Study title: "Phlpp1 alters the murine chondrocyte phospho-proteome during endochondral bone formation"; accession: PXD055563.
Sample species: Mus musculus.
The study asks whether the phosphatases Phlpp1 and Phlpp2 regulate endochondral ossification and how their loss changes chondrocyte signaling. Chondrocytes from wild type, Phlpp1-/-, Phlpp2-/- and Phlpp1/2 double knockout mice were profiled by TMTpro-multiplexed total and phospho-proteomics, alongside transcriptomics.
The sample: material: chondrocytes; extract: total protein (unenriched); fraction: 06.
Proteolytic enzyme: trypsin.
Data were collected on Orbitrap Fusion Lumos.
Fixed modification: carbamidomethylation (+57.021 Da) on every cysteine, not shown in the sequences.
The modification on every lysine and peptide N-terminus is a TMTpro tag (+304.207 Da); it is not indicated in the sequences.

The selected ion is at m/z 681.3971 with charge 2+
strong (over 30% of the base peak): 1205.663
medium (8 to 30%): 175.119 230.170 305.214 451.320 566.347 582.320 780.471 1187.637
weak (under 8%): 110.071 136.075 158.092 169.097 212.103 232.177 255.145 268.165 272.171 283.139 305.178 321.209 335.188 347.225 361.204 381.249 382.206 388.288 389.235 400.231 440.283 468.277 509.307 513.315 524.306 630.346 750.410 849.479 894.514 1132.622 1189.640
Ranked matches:
1. YNPAVIQPR - 0.99
Share of listed intensity explained: 38%; Backbone bonds with an ion: 7 of 8; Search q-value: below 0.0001; From protein: Copper-transporting ATPase 1 (Atp7a, Q64430); Taxon: Mus musculus; Precursor neutral mass: 1360.780 Da
Marked peaks: 136.075 imm. Y | 158.092 y1-NH3 | 175.119 y1 | 255.145 y2-NH3 | 268.165 internal-PAV | 272.171 y2 | 283.139 internal-NPA | 305.214 intact tag | 381.249 internal-PAVI | 382.206 internal-NPAV | 400.231 y3 | 440.283 a1 | 468.277 b1 | 509.307 internal-PAVIQ | 513.315 y4 | 582.320 b2 | 750.410 b4 | 780.471 y7 | 849.479 b5 | 894.514 y8